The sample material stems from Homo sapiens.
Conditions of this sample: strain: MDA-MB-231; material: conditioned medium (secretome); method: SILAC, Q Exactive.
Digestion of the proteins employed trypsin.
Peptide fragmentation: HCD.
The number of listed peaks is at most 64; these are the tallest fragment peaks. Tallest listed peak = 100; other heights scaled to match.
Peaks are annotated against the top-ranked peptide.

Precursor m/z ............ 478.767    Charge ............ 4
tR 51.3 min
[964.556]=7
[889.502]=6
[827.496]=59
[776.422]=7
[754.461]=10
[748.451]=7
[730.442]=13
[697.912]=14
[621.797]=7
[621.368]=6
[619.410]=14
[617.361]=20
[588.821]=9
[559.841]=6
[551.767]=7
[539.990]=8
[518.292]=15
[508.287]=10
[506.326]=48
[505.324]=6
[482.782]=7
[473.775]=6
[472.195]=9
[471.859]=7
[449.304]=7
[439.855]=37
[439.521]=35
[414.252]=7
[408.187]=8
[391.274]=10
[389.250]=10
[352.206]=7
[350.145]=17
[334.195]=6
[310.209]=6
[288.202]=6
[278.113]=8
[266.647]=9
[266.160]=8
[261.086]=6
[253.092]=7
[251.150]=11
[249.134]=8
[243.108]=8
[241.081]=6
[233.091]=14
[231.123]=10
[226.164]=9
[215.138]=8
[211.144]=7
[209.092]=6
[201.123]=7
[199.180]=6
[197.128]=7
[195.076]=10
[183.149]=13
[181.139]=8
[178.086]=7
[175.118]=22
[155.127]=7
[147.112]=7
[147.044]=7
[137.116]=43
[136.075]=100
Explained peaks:
175.12,y1
288.20,y2
389.25,y3
518.29,y4
617.36,y5
730.44,y6
827.50,y7
414.25,y7²⁺
964.56,y8
482.78,y8²⁺
588.82,y10²⁺
266.16,b2
508.29,b4
621.37,b5
473.78,y8-H2O²⁺
249.13,b2-NH3
350.15,int. PDH
Plausible peptides:
#1 KHLEINPDHPIVETLR at M+1 (90%)
Modified residues: none
Molecular formula: C85H139N25O25
Calculated mass: 1910.0374 Da
Matched intensity: 27%
From protein: Heat shock protein HSP 90-beta (HSP90AB1, P08238)
Location: 624-639
Neutral mass: 1911.039 Da (M+1 peak)